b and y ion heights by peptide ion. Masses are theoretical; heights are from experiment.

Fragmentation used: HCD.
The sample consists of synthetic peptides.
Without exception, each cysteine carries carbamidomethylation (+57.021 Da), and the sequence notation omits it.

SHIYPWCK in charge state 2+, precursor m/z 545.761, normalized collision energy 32
147.113	72	y1
225.098	999	b2
299.653	3	b5^2+
307.143	316	y2
338.182	412	b3
392.692	18	b6^2+
493.223	77	y3
501.246	118	b4
502.245	131	y7^2+
590.276	513	y4
598.298	29	b5
753.339	281	y5
784.378	31	b6
866.423	183	y6
944.408	10	b7
1003.482	2	y7

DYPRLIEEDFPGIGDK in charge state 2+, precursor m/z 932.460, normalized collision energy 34
147.113	301	y1
262.140	147	y2
279.098	41	b2
319.161	486	y3
432.245	133	y4
489.267	95	y5
532.251	50	b4
566.269	35	b9^2+
586.320	567	y6
733.388	195	y7
758.420	85	b6
793.415	94	y14^2+
874.946	361	y15^2+
887.462	86	b7
977.457	45	y9
1016.505	416	b8
1106.500	43	y10
1131.532	999	b9
1278.600	386	b10
1332.668	44	y12
1432.674	247	b12
1545.758	82	b13
1602.780	77	b14
1717.807	86	b15

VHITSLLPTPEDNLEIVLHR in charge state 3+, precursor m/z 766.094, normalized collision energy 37
175.119	611	y1
237.135	999	b2
312.178	184	y2
350.219	485	b3
425.262	320	y3
524.330	229	y4
538.298	227	b5
637.414	493	y5
651.382	340	b6
667.857	275	y11^2+
764.466	456	b7
766.457	858	y6
879.541	168	y7
993.584	314	y8
1108.611	327	y9
1237.654	139	y10
1334.706	570	y11
1532.807	180	y13

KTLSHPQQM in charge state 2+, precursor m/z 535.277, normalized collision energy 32
150.058	155	y1
230.150	74	b2
278.117	327	y2
396.722	181	b7^2+
460.751	196	b8^2+
503.228	999	y4
567.325	762	b5
727.319	165	y6
792.436	281	b7
840.403	200	y7
941.451	447	y8